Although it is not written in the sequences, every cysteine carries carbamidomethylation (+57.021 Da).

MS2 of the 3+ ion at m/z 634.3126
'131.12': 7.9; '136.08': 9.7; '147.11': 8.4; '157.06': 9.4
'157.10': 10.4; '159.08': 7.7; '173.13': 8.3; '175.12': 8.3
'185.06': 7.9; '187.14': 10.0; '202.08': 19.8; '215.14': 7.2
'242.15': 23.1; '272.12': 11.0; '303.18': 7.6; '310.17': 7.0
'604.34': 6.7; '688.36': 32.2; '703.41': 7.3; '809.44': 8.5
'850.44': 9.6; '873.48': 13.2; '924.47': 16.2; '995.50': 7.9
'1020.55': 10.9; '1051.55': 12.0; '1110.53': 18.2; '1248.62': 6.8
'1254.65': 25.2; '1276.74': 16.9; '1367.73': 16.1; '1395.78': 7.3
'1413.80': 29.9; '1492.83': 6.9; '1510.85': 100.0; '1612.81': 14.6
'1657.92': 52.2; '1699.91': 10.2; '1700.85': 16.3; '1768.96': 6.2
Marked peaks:
- 147.11: y1
- 688.36: y7
- 873.48: y9
- 1020.55: y10
- 1254.65: y12
- 1367.73: y13
- 1612.81: y16
- 202.08: b2
- 185.06: b2-17
Plausible peptides:
1. SNSGGMLSFFGKPTAGQSK [0.90]
Chemical formula: C82H129N23O27S
Calculated monoisotopic mass: 1899.9149 Da
Precursor error: +0.6 ppm
Matched intensity: 24%
Bonds covered: 8 of 18
Protein: DNA polymerase delta subunit 3 (NEMVEDRAFT_v1g218204, A7SVP8)
Taxon: Nematostella vectensis
Precursor neutral mass: 1899.916 Da
Order not shown by the fragments: S1-N2, G4-M6, S8-F9, G11-K12, P13-S18

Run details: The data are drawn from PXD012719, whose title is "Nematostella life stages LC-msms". Sampled organism(s): Nematostella vectensis. Protease for the digest: trypsin. The instrument used was Q Exactive. Where isotope peaks gave a fragment's charge, it was converted to its singly charged m/z.